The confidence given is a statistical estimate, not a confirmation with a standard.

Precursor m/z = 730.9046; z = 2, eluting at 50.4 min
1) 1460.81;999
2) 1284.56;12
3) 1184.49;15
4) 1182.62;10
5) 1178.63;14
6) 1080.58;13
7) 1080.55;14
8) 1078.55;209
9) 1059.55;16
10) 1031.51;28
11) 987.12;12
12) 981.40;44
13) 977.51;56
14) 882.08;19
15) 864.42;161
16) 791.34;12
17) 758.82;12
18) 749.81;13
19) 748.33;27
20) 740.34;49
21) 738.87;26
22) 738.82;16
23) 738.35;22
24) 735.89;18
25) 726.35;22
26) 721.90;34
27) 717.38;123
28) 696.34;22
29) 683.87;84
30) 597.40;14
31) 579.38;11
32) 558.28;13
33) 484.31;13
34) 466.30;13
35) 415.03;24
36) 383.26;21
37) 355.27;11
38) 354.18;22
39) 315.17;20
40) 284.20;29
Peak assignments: 864.42: y9; 977.51: y10; 1078.55: y11; 284.20: b3; 383.26: b4; 484.31: b5; 597.40: b6; 466.30: b5-H2O; 579.38: b6-H2O; 721.90: precursor-H2O++; 1460.81: precursor
Candidates: {"VALVTLTGSTGTGQR": "90%"}
Formula: C61H109N19O22; Calculated monoisotopic mass: 1459.7995 Da; Cleavages seen: 4 of 14; Precursor neutral mass: 1459.795 Da; Order taken from the database: V1-L3, T7-R15

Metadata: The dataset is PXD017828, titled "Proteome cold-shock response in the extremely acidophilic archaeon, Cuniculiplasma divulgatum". The sample derives from Cuniculiplasma divulgatum. Sample conditions: strain: S5 (JCM 30642T); material: cells; medium: modified DSMZ medium 88. Digest: trypsin.